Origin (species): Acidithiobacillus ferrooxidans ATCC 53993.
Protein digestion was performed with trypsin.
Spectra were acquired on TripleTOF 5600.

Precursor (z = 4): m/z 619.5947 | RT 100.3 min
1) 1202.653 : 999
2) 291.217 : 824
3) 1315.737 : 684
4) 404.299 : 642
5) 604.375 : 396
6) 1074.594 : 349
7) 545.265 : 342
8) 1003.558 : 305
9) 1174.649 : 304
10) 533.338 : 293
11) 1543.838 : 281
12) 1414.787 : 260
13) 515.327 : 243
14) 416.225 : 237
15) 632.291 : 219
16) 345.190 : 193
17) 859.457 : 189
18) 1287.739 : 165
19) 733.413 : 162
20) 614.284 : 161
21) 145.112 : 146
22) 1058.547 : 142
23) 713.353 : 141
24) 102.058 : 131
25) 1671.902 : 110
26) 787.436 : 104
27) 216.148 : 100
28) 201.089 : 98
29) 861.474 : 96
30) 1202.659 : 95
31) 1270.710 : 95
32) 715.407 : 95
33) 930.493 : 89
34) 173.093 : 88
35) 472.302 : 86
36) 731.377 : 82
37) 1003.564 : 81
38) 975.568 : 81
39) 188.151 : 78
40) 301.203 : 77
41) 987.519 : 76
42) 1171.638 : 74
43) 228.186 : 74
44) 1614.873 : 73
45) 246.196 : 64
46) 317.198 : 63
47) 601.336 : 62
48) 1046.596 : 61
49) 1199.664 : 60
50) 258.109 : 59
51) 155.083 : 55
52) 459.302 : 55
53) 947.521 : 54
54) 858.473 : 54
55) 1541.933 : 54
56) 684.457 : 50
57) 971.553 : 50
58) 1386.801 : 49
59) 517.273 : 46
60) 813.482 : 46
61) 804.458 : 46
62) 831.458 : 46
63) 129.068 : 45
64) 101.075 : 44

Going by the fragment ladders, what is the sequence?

Precursor at m/z 619.5947 and 4+, hence neutral mass 2474.350 Da.

The y-ion series, read from the C-terminus, with a start of 19.018 (water plus a proton):
y1 291.217: +272.199 = K(+144.10)
y2 404.299: +113.082 = L/I
y3 533.338: +129.039 = E
y4 604.375: +71.037 = A
y5 733.413: +129.038 = E
y6 804.458: +71.045 = A
y7 861.474: +57.016 = G
From the end of the y ladder to the whole peptide (MH+): 1613.88 = a gap (residues unknown)

Take a proton (1.007) as the start and read the b series from the N-terminus:
b1 216.148: +215.141 = A with the terminal +144.10
b2 345.190: +129.042 = E
b3 416.225: +71.035 = A
b4 545.265: +129.040 = E
b5 632.291: +87.026 = S
b6 731.377: +99.086 = V
b7 1003.564: +272.187 = K(+144.10)
b8 1074.594: +71.030 = A
b9 1202.659: +128.065 = Q
b10 1315.737: +113.078 = L/I
b11 1414.787: +99.050 = V
b12 1543.838: +129.051 = E
b13 1614.873: +71.035 = A
b14 1671.902: +57.029 = G

Peptide match [+144.1021]-AEAESVK[+144.1021]AQLVEAGAEAEIK[+144.1021]; calc. mass 2474.359 Da. Caveat: nothing in these steps tells L from I.

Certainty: very high
Peak identities: [(188.151, "a(1)"), (216.148, "b(1)"), (258.109, "internal-EAG"), (291.217, "y(1)"), (317.198, "a(2)"), (345.190, "b(2)"), (404.299, "y(2)"), (416.225, "b(3)"), (459.302, "internal-SVK[+144.1021]"), (515.327, "y(3)-18"), (517.273, "a(4)"), (533.338, "y(3)"), (545.265, "b(4)"), (604.375, "y(4)"), (614.284, "b(5)-18"), (632.291, "b(5)"), (713.353, "b(6)-18"), (715.407, "y(5)-18"), (731.377, "b(6)"), (733.413, "y(5)"), (787.436, "y(6)-17"), (804.458, "y(6)"), (861.474, "y(7)"), (975.568, "a(7)"), (1003.564, "b(7)"), (1046.596, "a(8)"), (1074.594, "b(8)"), (1202.659, "b(9)"), (1287.739, "a(10)"), (1315.737, "b(10)"), (1414.787, "b(11)"), (1543.838, "b(12)"), (1614.873, "b(13)"), (1671.902, "b(14)")]